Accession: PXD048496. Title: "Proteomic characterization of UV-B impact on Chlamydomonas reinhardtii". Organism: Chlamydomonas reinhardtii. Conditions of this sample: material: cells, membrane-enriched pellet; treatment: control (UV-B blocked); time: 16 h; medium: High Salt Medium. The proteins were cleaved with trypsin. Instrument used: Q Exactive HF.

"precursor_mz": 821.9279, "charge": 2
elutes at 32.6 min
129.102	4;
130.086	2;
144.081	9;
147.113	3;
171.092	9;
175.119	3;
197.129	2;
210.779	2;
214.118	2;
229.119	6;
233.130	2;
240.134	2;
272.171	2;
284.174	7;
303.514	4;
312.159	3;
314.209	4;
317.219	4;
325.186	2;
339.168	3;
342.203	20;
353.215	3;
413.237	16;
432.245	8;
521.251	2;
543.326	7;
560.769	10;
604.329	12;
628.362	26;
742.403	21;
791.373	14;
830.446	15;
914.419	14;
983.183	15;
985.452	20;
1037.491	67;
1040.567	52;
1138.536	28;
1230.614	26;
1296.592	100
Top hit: (fo)-TVLAAC(cam)EKNPVDAVK
Probability: 90%
Next best: -
PTMs: formylation on the N-terminus and carbamidomethylation on C6
Theoretical neutral mass: 1641.8396 Da
Error: +1.0 ppm
Intensity explained: 25%
Backbone bonds with an ion: 8 of 14
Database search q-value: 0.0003
Precursor neutral mass: 1641.841 Da
Order taken from the database: T1-V2, A5-K8, P10-V11, A13-V14
Fragment annotation: 147.113 = y1, 317.219 = y3, 432.245 = y4, 628.362 = y6, 742.403 = y7, 1230.614 = y11, 229.119 = b2, 342.203 = b3, 413.237 = b4, 129.102 = y1-H2O, 130.086 = y1-NH3, 314.209 = a3